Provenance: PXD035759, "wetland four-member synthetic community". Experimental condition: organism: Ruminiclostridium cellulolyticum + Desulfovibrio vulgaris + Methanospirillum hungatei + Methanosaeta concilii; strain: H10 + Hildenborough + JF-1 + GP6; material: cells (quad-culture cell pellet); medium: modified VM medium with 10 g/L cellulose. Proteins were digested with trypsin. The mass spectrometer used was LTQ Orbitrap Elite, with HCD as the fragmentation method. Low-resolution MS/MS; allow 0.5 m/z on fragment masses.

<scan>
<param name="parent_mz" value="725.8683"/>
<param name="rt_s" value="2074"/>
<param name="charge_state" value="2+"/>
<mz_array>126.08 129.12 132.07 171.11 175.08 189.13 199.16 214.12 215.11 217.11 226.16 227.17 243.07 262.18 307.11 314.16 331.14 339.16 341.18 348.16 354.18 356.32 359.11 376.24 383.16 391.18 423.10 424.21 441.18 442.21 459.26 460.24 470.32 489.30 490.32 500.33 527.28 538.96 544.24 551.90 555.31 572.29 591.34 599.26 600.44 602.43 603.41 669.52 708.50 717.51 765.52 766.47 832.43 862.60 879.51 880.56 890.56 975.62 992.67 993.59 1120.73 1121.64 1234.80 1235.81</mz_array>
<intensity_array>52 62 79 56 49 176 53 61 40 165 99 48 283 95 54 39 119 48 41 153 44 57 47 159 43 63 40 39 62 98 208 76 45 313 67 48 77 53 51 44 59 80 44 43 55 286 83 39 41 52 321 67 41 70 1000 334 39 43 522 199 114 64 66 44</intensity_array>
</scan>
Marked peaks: [(175.08, "y1"), (262.18, "y2"), (376.24, "y3"), (489.30, "y4"), (602.43, "y5"), (765.52, "y6"), (879.51, "y7"), (992.67, "y8"), (1120.73, "y9"), (1234.80, "y10"), (217.11, "b2"), (331.14, "b3"), (459.26, "b4"), (572.29, "b5"), (359.11, "y3-NH3"), (975.62, "y8-NH3"), (199.16, "b2-H2O"), (314.16, "b3-NH3"), (441.18, "b4-H2O"), (442.21, "b4-NH3"), (555.31, "b5-NH3"), (832.43, "b7-NH3"), (189.13, "a2"), (544.24, "a5"), (460.24, "b4 iso1"), (490.32, "y4 iso1"), (603.41, "y5 iso1"), (766.47, "y6 iso1"), (880.56, "y7 iso1"), (993.59, "y8 iso1"), (1121.64, "y9 iso1"), (1235.81, "y10 iso1")]
Assignment: SENQINYILNSR
How sure: confident
PTMs: none
Elemental formula: C61H99N19O22
Calculated monoisotopic mass: 1449.7212 Da
Mass error: +0.6 ppm
Cleavages seen: 10 of 11
Species: Ruminiclostridium cellulolyticum
Precursor neutral mass: 1449.722 Da